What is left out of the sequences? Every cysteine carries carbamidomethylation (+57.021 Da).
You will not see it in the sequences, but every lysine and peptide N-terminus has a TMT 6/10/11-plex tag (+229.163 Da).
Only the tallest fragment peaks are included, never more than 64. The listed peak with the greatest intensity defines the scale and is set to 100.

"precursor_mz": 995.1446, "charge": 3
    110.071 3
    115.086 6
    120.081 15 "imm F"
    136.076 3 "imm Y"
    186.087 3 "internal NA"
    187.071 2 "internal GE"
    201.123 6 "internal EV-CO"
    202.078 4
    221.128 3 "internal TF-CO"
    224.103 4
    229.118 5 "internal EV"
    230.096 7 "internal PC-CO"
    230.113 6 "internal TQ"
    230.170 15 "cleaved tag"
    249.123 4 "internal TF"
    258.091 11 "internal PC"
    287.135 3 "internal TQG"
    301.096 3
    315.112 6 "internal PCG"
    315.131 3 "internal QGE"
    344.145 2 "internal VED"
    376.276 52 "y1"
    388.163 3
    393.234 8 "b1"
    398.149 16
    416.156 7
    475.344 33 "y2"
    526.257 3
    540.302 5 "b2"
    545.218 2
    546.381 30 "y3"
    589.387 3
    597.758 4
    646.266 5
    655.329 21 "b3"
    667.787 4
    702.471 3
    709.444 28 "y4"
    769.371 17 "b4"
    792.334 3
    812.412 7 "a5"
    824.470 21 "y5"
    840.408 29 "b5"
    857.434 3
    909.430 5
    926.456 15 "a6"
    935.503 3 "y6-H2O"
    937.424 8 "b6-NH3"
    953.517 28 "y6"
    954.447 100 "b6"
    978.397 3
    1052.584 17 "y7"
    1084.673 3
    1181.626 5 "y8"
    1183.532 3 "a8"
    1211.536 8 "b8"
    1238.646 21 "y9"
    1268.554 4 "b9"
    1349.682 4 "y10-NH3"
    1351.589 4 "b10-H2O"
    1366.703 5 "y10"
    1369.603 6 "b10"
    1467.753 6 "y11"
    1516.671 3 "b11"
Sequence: YFDNANPCGTFTQGEVEDYAVK - near certain
PTMs: only the fixed ones; Chemical formula: C127[13C]8H197N29[15N]2O43S; Share of listed intensity explained: 87%; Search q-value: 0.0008; Residues whose order the peaks leave open: P7-C8

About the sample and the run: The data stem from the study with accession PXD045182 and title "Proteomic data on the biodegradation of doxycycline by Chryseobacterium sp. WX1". Species sampled: Chryseobacterium sp. P567. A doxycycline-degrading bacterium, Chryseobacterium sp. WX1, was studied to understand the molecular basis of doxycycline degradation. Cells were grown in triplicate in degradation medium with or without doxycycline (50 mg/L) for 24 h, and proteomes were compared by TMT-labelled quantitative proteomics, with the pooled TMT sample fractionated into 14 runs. The digest was prepared with trypsin. Spectra were acquired by HCD fragmentation; the instrument was Orbitrap Exploris 480.